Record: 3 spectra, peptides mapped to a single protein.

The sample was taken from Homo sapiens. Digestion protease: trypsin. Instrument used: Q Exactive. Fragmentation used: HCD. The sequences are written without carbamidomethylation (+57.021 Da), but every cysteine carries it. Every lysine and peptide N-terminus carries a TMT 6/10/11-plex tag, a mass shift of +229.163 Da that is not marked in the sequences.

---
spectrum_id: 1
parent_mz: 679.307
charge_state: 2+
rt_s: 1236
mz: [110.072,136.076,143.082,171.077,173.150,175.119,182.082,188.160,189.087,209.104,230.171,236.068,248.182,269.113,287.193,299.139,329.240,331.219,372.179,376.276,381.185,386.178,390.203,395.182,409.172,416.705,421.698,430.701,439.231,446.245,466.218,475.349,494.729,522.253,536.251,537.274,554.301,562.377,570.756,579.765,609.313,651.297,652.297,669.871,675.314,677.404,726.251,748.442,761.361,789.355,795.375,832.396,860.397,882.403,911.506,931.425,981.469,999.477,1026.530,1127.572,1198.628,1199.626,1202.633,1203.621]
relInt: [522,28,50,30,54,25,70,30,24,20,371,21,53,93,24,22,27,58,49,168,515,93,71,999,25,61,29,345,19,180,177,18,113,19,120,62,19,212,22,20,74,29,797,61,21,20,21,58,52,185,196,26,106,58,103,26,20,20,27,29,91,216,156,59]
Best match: CFDHAAGTSY
Estimated confidence: firm, 99%
Fragment ions:
110.072: imm. H
136.076: imm. Y
182.082: y1
230.171: cleaved tag
269.113: y2
390.203: b1
409.172: y4-H2O
421.698: b5-H2O^2
430.701: b5^2
466.218: b6^2
494.729: b7^2
536.251: b8-H2O^2
537.274: b2
579.765: b9-H2O^2
652.297: b3
761.361: a4
789.355: b4
832.396: a5
860.397: b5
931.425: b6

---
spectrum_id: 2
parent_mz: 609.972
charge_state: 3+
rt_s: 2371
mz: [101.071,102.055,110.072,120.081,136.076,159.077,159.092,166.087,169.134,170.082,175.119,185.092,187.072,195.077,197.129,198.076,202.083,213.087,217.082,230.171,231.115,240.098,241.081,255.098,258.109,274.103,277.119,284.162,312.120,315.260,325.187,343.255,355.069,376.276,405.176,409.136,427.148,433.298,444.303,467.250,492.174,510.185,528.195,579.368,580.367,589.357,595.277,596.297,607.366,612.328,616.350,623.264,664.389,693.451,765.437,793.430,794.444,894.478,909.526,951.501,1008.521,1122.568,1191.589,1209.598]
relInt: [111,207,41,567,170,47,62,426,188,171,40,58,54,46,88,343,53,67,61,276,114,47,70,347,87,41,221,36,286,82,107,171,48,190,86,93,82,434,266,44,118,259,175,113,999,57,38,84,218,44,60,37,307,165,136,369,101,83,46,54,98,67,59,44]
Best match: ITYGETGGNSPVQEF
Estimated confidence: firm, 99%
Fragment ions:
101.071: imm. Q
102.055: imm. E
120.081: imm. F
136.076: imm. Y
166.087: y1
230.171: cleaved tag
277.119: y2-H2O
284.162: internal SPV
315.260: a1
325.187: internal PVQ
343.255: b1
405.176: y3-H2O
444.303: b2
579.368: a3
589.357: b3-H2O
607.366: b3
664.389: b4
765.437: a5
793.430: b5
894.478: b6
951.501: b7
1008.521: b8
1122.568: b9
1191.589: b10-H2O
1209.598: b10

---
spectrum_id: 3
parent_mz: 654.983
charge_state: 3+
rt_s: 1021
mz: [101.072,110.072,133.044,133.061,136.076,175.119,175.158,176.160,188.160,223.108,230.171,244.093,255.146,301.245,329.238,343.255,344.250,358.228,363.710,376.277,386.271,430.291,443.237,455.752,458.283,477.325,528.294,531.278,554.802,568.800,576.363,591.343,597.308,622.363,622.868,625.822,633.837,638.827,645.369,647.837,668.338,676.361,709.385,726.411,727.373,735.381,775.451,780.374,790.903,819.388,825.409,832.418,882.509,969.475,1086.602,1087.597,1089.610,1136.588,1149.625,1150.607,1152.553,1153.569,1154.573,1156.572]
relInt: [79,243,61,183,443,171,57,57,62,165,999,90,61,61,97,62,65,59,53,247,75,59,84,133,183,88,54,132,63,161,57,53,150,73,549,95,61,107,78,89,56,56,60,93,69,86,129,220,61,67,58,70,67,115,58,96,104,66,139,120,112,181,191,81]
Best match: RPGGEPSPEGTTGQSYN
Estimated confidence: firm, 99%
Fragment ions:
101.072: imm. Q
133.061: y1
136.076: imm. Y
230.171: cleaved tag
244.093: internal GGE
363.710: b5^2
386.271: b1
455.752: b7^2
568.800: b9^2
597.308: b10^2
638.827: b11-H2O^2
647.837: b11^2
709.385: b5-NH3
726.411: b5
790.903: b14^2
825.409: b15-H2O^2
1136.588: b9

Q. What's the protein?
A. Fibronectin (FN1, P02751).